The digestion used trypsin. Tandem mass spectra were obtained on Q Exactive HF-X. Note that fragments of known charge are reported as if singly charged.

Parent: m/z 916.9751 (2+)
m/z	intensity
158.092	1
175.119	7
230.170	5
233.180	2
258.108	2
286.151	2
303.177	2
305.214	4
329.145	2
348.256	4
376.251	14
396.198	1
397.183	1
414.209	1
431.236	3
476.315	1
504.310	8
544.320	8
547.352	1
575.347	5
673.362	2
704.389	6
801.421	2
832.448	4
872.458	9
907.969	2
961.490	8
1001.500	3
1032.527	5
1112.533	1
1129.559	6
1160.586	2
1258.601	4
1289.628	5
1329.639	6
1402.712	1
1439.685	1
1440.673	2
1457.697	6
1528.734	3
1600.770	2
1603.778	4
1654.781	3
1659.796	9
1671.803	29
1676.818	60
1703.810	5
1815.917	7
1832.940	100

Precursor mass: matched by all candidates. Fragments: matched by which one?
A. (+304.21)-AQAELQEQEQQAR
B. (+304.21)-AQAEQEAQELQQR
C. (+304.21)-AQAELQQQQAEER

B.

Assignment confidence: 99%
Peaks accounted for:
158.092: y1-NH3
175.119: y1
286.151: y2-NH3
303.177: y2
305.214: cleaved tag
329.145: internal QAE
348.256: a1
376.251: b1
414.209: y3-NH3
431.236: y3
476.315: a2
504.310: b2
544.320: y4
547.352: a3
575.347: b3
673.362: y5
704.389: b4
801.421: y6
832.448: b5
872.458: y7
907.969: p-H2O 2+
961.490: b6
1001.500: y8
1032.527: b7
1112.533: y9-NH3
1129.559: y9
1160.586: b8
1258.601: y10
1289.628: b9
1329.639: y11
1402.712: b10
1439.685: y12-H2O
1440.673: y12-NH3
1457.697: y12
1832.940: p